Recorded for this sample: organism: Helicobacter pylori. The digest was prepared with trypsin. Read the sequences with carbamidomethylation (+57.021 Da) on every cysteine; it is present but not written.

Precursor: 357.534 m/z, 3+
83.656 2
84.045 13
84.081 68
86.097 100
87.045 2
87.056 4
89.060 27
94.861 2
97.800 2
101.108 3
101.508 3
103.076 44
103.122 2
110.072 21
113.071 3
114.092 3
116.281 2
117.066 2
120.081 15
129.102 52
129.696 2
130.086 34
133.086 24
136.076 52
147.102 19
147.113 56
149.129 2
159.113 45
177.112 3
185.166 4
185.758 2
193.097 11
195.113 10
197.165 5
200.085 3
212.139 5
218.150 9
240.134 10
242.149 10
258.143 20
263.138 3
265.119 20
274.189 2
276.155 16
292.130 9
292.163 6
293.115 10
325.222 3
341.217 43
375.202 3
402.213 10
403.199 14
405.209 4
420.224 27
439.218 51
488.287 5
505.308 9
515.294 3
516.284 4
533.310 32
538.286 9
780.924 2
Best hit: KYQLVYEK [confident]
Chemical formula: C51H79N11O14 | Calculated mass: 1069.5808 Da | Backbone bonds with an ion: 6 of 7 | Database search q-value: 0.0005 | Precursor neutral mass: 1069.580 Da | Residues the ladder does not order: K1-Y2
Ion assignments: 147.113: y(1) | 276.155: y(2) | 439.218: y(3) | 538.286: y(4) | 292.163: b(2) | 420.224: b(3) | 533.310: b(4) | 129.102: y(1)-H2O | 130.086: y(1)-NH3 | 258.143: y(2)-H2O | 402.213: b(3)-H2O | 403.199: b(3)-NH3 | 515.294: b(4)-H2O | 516.284: b(4)-NH3 | 101.108: a(1) | 242.149: internal QL | 263.138: internal VY | 265.119: internal YE-CO | 292.130: internal YQ | 293.115: internal YE | 341.217: internal QLV | 84.045: E-H2O immonium | 84.081: K-NH3 immonium | 86.097: L/I immonium | 136.076: Y immonium